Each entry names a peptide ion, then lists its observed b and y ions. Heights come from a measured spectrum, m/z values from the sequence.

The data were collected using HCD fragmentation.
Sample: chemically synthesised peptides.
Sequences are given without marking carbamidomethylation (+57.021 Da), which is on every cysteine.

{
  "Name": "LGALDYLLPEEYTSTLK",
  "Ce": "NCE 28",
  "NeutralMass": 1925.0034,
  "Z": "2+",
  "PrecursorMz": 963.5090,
  "MZ": [147.113,171.113,242.150,470.261,534.266,549.324,633.324,712.388,746.408,842.938,859.492,1067.526,1180.610,1293.694,1456.757,1571.784],
  "rel_int": [4,4,16,12,3,6,25,4,27,49,13,100,42,20,12,8],
  "assignment": ["y1","b2","b3","b5","y9++","y5","b6","y6","b7","y14++","b8","y9","y10","y11","y12","y13"]
}

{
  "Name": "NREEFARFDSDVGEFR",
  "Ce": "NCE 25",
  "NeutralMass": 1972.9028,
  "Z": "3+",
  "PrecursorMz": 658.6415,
  "MZ": [175.119,271.151,322.187,452.225,508.251,529.237,583.273,607.320,684.302,723.344,762.347,787.865,809.379,826.869,852.387,900.403],
  "rel_int": [18,3,58,9,6,7,50,30,66,18,6,4,21,100,13,9],
  "assignment": ["y1","b2","y2","b7++","y4","b4","b9++","y5","b11++","y12++","b13++","y13++","y7","b14++","y14++","b15++"]
}

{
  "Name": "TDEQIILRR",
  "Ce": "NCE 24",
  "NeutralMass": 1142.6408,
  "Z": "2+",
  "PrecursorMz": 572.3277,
  "MZ": [175.119,217.082,331.220,346.124,399.769,464.290,474.183,557.388,587.267,700.351,969.536],
  "rel_int": [12,2,1,1,17,100,4,2,2,1,10],
  "assignment": ["y1","b2","y2","b3","y6++","y7++","b4","y4","b5","b6","b8"]
}

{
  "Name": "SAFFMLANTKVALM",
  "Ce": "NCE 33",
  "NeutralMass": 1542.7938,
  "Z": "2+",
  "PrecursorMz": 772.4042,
  "MZ": [150.058,159.076,263.142,306.145,453.213,561.343,584.254,662.391,697.338,768.375,776.433,847.471,960.555,983.466,1091.595,1111.560,1210.629,1238.664,1281.666],
  "rel_int": [34,21,46,100,34,11,20,13,18,10,14,26,23,15,17,8,19,8,31],
  "assignment": ["y1","b2","y2","b3","b4","y5","b5","y6","b6","b7","y7","y8","y9","b9","y10","b10","b11","y11","b12"]
}

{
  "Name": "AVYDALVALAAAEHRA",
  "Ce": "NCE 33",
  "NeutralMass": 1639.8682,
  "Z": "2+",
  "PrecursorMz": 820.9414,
  "MZ": [171.113,334.176,449.203,455.249,504.783,520.240,583.295,596.844,633.324,654.332,725.369,732.393,735.889,803.430,838.453,909.490,916.514,1008.559,1121.643,1192.680,1307.707,1470.770],
  "rel_int": [20,4,15,4,4,26,11,4,20,29,46,8,8,6,40,100,4,73,29,13,11,7],
  "assignment": ["b2","b3","b4","y9++","y10++","b5","y5","y12++","b6","y6","y7","b7","y14++","b8","y8","y9","b9","y10","y11","y12","y13","y14"]
}

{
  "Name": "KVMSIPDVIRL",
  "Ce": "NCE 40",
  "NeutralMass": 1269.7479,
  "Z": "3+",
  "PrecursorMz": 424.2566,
  "MZ": [132.102,228.171,280.167,288.203,356.721,359.211,401.287,446.243,500.355,559.327,615.382,712.435,771.407],
  "rel_int": [5,6,3,29,16,9,36,19,72,11,100,42,1],
  "assignment": ["y1","b2","b5++","y2","y6++","b3","y3","b4","y4","b5","y5","y6","b7"]
}

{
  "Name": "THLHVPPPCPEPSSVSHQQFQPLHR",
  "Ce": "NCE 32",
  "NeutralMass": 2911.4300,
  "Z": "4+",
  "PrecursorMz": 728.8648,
  "MZ": [175.119,239.114,294.666,312.178,343.193,352.198,391.719,425.262,440.245,489.257,520.261,522.315,527.283,549.950,588.325,595.812,625.315,633.308,639.329,650.373,678.659,685.378,688.863,711.009,725.351,732.379,743.360,775.711,775.895,782.431,797.442,824.421,888.942,925.500,930.446,937.469,1017.484,1039.514,1053.559,1066.010,1114.537,1190.618,1265.609,1277.650,1376.718,1463.750],
  "rel_int": [10,6,3,5,44,7,46,1,10,13,11,22,2,9,53,4,3,3,6,4,1,8,1,1,1,3,11,8,8,3,8,100,4,10,1,56,5,6,9,7,2,5,1,8,1,1],
  "assignment": ["y1","b2","b5++","y2","b6++","b3","b7++","y3","b8++","b4","b9++","y4","y8++","y14+++","b5","y9++","y16+++","b11++","y10++","y5","y17+++","b6","y11++","y18+++","b13++","y12++","y19+++","y20+++","y13++","b7","y6","y14++","y15++","y7","b17++","y16++","y17++","b9","y8","y18++","y19++","y9","b11","y10","y11","y12"]
}

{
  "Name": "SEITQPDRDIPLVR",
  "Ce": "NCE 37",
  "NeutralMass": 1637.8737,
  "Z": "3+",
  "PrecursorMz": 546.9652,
  "MZ": [175.119,217.082,242.666,274.187,330.166,387.271,431.214,434.772,484.324,492.285,540.812,597.408,604.841,655.365,711.907,776.428,868.536,1042.480,1080.616,1155.564],
  "rel_int": [39,67,4,3,4,3,3,32,28,2,52,27,18,100,95,5,1,3,1,1],
  "assignment": ["y1","b2","y4++","y2","b3","y3","b4","y7++","y4","y8++","y9++","y5","y10++","y11++","y12++","y13++","y7","b9","y9","b10"]
}

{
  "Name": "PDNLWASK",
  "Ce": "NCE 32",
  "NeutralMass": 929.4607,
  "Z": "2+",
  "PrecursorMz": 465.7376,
  "MZ": [147.113,213.087,234.145,305.182,327.130,440.214,491.261,604.345,626.293,697.330,718.388,784.362,833.415],
  "rel_int": [24,40,49,48,43,22,46,18,5,10,46,2,100],
  "assignment": ["y1","b2","y2","y3","b3","b4","y4","y5","b5","b6","y6","b7","y7"]
}

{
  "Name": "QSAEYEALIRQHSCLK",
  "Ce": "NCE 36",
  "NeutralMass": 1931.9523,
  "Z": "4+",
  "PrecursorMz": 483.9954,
  "MZ": [147.113,216.098,260.197,385.554,409.233,416.178,420.228,464.743,507.260,521.285,577.827,613.345,644.318,677.867,759.398,772.377,928.478],
  "rel_int": [50,9,21,5,5,6,17,18,32,38,51,100,10,41,16,4,5],
  "assignment": ["y1","b2","y2","y9+++","y10+++","b4","y3","y7++","y4","y8++","y9++","y10++","y5","y11++","y12++","y6","y7"]
}

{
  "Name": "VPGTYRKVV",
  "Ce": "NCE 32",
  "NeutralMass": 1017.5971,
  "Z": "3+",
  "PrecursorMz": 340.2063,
  "MZ": [118.086,173.128,197.128,217.155,345.250,383.235,401.732,411.745,451.266,460.272,501.351,664.414,765.462,802.457,822.483],
  "rel_int": [11,5,2,4,3,5,22,16,7,16,6,16,22,3,100],
  "assignment": ["y1","y3++","b2","y2","y3","y6++","b7++","y7++","b8++","y8++","y4","y5","y6","b7","y7"]
}